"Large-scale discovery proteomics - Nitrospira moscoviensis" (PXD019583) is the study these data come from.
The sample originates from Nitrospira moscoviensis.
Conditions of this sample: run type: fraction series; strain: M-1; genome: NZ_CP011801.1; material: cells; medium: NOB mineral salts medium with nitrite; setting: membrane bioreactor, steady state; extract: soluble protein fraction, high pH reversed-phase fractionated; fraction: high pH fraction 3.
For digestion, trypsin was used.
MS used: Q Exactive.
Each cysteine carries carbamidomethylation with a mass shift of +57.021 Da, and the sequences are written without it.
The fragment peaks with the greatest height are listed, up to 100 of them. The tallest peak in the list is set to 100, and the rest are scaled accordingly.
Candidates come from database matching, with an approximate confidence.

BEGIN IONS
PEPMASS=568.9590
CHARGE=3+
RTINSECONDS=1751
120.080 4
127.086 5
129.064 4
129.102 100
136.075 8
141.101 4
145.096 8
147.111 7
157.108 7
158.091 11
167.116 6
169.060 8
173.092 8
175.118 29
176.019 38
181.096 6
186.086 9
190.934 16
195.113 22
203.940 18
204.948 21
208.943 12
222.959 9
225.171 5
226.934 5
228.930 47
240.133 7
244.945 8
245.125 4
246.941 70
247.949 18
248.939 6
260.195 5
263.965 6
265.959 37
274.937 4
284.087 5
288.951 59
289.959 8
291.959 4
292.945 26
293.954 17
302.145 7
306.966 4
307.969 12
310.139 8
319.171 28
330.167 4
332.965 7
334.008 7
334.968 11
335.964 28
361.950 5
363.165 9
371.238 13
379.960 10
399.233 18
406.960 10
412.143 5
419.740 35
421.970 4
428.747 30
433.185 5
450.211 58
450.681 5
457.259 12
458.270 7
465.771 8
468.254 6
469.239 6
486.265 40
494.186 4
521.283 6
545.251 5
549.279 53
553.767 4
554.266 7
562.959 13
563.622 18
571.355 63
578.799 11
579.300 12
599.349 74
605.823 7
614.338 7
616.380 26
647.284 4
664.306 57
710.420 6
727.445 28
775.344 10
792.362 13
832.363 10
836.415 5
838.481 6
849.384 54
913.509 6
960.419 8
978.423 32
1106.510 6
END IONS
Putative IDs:
- RIESIKEGQDVMGSR, 99%
Mods: none
Elemental formula: C69H121N23O25S
Monoisotopic mass: 1703.8625 Da
Precursor mass error: -4.3 ppm
Share of listed intensity explained: 49%
Bonds covered: 11 of 14
Protein match: Protein RecA (recA, A0A0K2GE94)
Position in protein: 229-243
Taxon: Nitrospira moscoviensis
Observed mass: 1703.855 Da
Order not shown by the fragments: R1-E3, G13-S14
Annotated peaks: 175.118 y1 +R | 319.171 y3 +GS | 450.211 y4 +M | 549.279 y5 +V | 664.306 y6 +D | 792.362 y7 +Q | 849.384 y8 +G | 978.423 y9 +E | 553.767 y10 2+ +K | 399.233 b3 +RIE | 486.265 b4 +S | 599.349 b5 +I | 727.445 b6 +K | 428.747 b7 2+ +E | 913.509 b8 +G | 457.259 b8 2+ | 521.283 b9 2+ +Q | 578.799 b10 2+ +D | 157.108 y1-H2O | 158.091 y1-NH3 | 245.125 y2-NH3 | 302.145 y3-NH3 | 433.185 y4-NH3 | 647.284 y6-NH3 | 775.344 y7-NH3 | 832.363 y8-NH3 | 960.419 y9-H2O | 545.251 y10-NH3 2+ | 127.086 b2-NH3 2+ | 468.254 b4-H2O | 469.239 b4-NH3 | 710.420 b6-NH3 | 838.481 b7-H2O | 419.740 b7-H2O 2+ | 371.238 a3 | 458.270 a4 | 571.355 a5 | 562.959 precursor-H2O 3+ | 186.086 GQ internal | 330.167 IES internal | 579.300 b10 2+ iso1